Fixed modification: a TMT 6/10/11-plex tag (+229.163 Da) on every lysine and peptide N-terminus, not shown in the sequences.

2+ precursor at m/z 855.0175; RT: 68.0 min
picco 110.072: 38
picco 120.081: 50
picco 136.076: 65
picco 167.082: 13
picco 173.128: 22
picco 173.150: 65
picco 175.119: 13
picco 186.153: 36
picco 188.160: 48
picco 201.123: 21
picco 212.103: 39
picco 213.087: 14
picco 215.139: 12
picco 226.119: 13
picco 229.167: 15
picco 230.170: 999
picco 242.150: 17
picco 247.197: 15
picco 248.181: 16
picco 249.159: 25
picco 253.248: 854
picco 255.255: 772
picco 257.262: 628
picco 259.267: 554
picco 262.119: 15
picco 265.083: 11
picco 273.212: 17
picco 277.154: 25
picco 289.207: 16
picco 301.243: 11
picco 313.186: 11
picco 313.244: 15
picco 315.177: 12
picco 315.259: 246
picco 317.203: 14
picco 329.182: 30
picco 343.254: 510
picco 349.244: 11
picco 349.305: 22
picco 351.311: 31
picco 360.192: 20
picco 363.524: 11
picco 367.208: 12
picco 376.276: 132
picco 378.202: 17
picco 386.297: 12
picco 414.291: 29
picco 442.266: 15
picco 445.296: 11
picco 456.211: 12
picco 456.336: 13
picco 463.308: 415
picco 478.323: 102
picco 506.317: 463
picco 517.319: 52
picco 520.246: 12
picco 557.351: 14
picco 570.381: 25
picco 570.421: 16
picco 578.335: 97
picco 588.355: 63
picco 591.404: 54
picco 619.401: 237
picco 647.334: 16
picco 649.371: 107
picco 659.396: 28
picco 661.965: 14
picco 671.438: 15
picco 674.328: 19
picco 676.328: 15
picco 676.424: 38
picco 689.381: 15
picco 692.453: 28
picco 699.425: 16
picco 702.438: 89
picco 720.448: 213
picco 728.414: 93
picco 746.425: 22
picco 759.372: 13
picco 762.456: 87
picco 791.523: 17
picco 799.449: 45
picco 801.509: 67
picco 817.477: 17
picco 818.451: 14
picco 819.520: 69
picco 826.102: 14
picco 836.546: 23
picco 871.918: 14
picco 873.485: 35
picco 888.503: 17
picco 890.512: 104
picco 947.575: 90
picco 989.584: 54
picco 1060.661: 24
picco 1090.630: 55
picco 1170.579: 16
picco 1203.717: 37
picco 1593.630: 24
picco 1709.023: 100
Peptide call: LYITVQLADSK - 99%
PTMs: only the fixed ones; Formula: C73[13C]8H135N15[15N]2O22; Calculated mass: 1708.0177 Da; Matched intensity: 52%; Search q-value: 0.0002; Organism: Pisum sativum; Precursor neutral mass: 1708.020 Da; Order not shown by the fragments: none
Fragment ions: 376.276 = y1 | 463.308 = y2 | 578.335 = y3 | 649.371 = y4 | 762.456 = y5 | 890.512 = y6 | 989.584 = y7 | 1090.630 = y8 | 1203.717 = y9 | 343.254 = b1 | 506.317 = b2 | 619.401 = b3 | 720.448 = b4 | 819.520 = b5 | 947.575 = b6 | 1060.661 = b7 | 445.296 = y2-H2O | 873.485 = y6-NH3 | 702.438 = b4-H2O | 801.509 = b5-H2O | 315.259 = a1 | 478.323 = a2 | 591.404 = a3 | 692.453 = a4 | 791.523 = a5 | 1709.023 = p | 313.186 = internal-QLA | 329.182 = internal-TVQ | 360.192 = internal-YIT-H2O | 378.202 = internal-YIT | 442.266 = internal-ITVQ | 136.076 = immonium Y | 230.170 = whole tag

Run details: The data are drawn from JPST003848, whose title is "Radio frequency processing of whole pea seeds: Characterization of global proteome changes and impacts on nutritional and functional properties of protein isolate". Sample: Lathyrus oleraceus subsp. oleraceus. Sample details: material: seed protein isolate. Digestion protease: trypsin. Instrument | Q Exactive.